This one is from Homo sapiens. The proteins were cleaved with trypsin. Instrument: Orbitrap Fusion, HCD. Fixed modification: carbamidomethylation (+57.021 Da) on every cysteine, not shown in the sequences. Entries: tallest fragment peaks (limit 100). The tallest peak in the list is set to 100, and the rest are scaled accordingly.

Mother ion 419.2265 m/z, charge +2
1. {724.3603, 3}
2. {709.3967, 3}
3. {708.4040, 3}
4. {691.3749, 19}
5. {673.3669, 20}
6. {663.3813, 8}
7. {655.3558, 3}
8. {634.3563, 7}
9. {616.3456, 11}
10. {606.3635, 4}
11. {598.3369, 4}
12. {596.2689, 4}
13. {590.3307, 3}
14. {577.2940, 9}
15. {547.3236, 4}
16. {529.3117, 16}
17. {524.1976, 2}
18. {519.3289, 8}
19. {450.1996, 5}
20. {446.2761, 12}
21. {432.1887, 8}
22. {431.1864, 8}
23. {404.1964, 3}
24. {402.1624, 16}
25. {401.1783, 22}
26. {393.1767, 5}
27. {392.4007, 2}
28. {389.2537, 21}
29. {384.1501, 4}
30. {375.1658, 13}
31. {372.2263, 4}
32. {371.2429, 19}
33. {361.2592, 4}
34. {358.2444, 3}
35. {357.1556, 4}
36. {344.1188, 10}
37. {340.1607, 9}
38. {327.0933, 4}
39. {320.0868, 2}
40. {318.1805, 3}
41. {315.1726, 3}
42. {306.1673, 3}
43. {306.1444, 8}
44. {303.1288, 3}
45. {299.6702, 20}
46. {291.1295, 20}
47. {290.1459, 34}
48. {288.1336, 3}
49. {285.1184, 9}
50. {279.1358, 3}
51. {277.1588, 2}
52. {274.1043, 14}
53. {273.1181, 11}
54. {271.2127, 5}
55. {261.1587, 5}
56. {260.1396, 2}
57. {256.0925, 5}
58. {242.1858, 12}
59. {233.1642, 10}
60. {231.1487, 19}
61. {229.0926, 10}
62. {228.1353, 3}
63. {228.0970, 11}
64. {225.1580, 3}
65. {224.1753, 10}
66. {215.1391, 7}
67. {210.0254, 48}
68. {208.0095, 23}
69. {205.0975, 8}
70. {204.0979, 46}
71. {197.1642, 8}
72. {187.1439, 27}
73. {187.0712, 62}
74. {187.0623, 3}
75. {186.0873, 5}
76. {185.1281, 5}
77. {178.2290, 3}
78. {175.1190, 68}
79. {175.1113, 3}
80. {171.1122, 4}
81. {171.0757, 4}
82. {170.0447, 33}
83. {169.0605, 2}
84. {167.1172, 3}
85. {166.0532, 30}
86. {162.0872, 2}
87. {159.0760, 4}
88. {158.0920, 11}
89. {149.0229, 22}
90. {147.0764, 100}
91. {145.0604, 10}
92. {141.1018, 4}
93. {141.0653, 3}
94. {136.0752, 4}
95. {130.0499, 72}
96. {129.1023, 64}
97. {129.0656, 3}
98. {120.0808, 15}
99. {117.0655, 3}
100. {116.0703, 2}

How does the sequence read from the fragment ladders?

Precursor record: m/z 419.2265 | charge 2+ | neutral mass 836.438 Da.

y ions in order from the C-terminus, measured from water plus a proton (19.018):
y1 147.0764: +128.0586 = Q
y2 204.0979: +57.0215 = G
y3 291.1295: +87.0316 = S
y? 596.2689: +305.1394 = a gap, left open
From the end of the y ladder to the whole peptide (MH+): 241.18 = possibly K + L/I (order not shown)

The b series goes from the N-terminus, and its starting value is a proton (1.007):
b2 242.1858: +241.1785 = possibly K + L/I (order not shown)
b3 389.2537: +147.0679 = F
b4 446.2761: +57.0224 = G
b5 547.3236: +101.0475 = T
b6 634.3563: +87.0327 = S
b7 691.3749: +57.0186 = G
Step from the last b ion to MH+ less water: 128.06 = Q

Sequence with mass gaps: [241.1785]FGTSGQ.

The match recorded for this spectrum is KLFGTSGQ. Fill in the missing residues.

Gap 241.1785 -> KL (241.179)
Peptide mass: 836.439 Da (calculated).

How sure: 0.99
Peaks accounted for: int. SG-CO (117.0655) | immonium F (120.0808) | y1-H2O (129.0656) | y1-NH3 (130.0499) | int. GT-H2O (141.0653) | int. SG (145.0604) | y1 (147.0764) | int. GT (159.0760) | y2-H2O (186.0873) | y2-NH3 (187.0712) | y2 (204.0979) | int. FG (205.0975) | b2-H2O (224.1753) | b2-NH3 (225.1580) | int. LF-CO (233.1642) | b2 (242.1858) | int. LF (261.1587) | y3-H2O (273.1181) | y3-NH3 (274.1043) | int. FGT-H2O (288.1336) | y3 (291.1295) | int. GTSG (303.1288) | int. FGT (306.1444) | int. LFG (318.1805) | a3 (361.2592) | b3-H2O (371.2429) | b3-NH3 (372.2263) | b3 (389.2537) | int. FGTS (393.1767) | y5-H2O (431.1864) | b4 (446.2761) | a5 (519.3289) | b5-H2O (529.3117) | b5 (547.3236) | y6 (596.2689) | a6 (606.3635) | b6-H2O (616.3456) | b6 (634.3563) | a7 (663.3813) | b7-H2O (673.3669) | b7 (691.3749)